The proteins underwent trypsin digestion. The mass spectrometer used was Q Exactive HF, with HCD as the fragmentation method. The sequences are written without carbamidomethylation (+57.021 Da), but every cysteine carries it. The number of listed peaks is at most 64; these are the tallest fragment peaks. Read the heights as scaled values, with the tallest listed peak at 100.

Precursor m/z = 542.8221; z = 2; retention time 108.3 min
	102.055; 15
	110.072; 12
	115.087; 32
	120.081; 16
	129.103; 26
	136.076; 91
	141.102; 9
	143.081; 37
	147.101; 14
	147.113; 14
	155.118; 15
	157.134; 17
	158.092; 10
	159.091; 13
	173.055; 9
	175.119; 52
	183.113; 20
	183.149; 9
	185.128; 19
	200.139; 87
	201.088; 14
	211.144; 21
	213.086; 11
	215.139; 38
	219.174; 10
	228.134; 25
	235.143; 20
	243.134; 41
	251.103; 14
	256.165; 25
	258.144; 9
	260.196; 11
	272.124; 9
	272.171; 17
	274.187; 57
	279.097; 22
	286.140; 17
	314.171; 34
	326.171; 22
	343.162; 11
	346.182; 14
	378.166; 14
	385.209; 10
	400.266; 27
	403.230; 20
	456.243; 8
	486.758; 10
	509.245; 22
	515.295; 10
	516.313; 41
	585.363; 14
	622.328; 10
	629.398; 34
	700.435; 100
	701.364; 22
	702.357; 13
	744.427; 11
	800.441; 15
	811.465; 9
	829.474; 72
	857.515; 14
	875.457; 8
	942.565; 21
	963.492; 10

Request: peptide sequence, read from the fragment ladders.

Precursor m/z 542.8221, charge 2+, neutral mass 1083.630 Da.

y ladder, read from the C-terminal end, beginning with water plus a proton (19.018):
y1 175.119: +156.101 = R
y2 274.187: +99.068 = V
y3 403.230: +129.043 = E
y4 516.313: +113.083 = L/I
y5 629.398: +113.085 = L/I
y6 700.435: +71.037 = A
y7 829.474: +129.039 = E
y8 942.565: +113.091 = L/I
Final y -> MH+: 142.07 = a gap consistent with A + A

b-ion ladder, read starting at the N-terminus, from a single proton (1.007):
b2 143.081: +142.074 = a gap consistent with A + A
b3 256.165: +113.084 = L/I
b4 385.209: +129.044 = E
b5 456.243: +71.034 = A

Reading, N- to C-terminus: (142.074 Da)LEALLEVR (unresolved stretches are given as masses). L = Leu or Ile.

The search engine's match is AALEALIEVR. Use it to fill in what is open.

AA weighs 142.074, for the gap of 142.074.
The whole peptide comes to 1083.629 Da, against 1083.630 measured.

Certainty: very strong
Ions assigned:
- imm. E, 102.055
- a2, 115.087
- b2, 143.081
- y1-NH3, 158.092
- y1, 175.119
- b3, 256.165
- y2, 274.187
- int ALE, 314.171
- b4, 385.209
- y3, 403.230
- b5, 456.243
- y4, 516.313
- y5, 629.398
- y6, 700.435
- y7, 829.474
- y8, 942.565
Likely interfering peptide: DGLVYDYVWDKPR, 3+, precursor 542.60. Ions: b2 173.055, y2 272.171, b3 286.140, y3 400.266, y4 515.295, y6 800.441